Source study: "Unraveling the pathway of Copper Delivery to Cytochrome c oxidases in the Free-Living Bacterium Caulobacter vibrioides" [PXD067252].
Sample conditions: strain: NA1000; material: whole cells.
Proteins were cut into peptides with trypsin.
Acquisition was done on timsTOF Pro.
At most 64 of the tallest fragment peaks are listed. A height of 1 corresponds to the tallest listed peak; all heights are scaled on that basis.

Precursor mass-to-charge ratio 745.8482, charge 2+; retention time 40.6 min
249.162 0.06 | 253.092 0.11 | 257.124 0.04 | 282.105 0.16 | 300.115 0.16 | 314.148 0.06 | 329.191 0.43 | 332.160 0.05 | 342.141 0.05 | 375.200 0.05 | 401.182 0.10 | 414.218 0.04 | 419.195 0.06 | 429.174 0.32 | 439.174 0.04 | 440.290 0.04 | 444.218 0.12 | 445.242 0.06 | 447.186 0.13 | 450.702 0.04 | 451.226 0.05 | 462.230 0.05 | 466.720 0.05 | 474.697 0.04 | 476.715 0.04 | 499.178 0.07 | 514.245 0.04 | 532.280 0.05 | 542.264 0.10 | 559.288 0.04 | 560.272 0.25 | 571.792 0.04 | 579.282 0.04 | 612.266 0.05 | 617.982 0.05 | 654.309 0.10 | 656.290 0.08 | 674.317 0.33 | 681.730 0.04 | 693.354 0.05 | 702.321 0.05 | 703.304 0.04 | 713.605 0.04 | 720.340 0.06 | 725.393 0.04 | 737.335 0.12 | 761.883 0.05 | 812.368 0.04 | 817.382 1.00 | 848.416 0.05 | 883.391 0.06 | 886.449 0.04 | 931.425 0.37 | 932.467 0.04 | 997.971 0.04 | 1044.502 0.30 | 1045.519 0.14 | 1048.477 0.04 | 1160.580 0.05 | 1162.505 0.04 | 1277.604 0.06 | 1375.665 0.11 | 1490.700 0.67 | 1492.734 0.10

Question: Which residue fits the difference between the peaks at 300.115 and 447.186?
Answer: Taking the difference yields 147.071, in agreement with phenylalanine (F), residue mass 147.068.

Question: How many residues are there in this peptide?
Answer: Number of residues: 13.

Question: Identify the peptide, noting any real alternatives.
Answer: DPSFLNPEFDPGR
Certainty: 99%
Close rivals: -

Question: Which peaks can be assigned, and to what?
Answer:
329.191  y3 +PGR
444.218  y4 +D
720.340  y6 +EF
817.382  y7 +P
931.425  y8 +N
1044.502  y9 +L
1375.665  y12 +PSF
300.115  b3 +DPS
447.186  b4 +F
560.272  b5 +L
674.317  b6 +N
1162.505  b10
702.321  y6-H2O
703.304  y6-NH3
514.245  y9-NH3++
282.105  b3-H2O
429.174  b4-H2O
542.264  b5-H2O
883.391  b8-NH3
419.195  a4
737.335  precursor-NH3++
314.148  internal PSF-H2O
332.160  internal PSF
375.200  internal FLN
445.242  internal PSFL
462.230  internal SFLN
559.288  internal PSFLN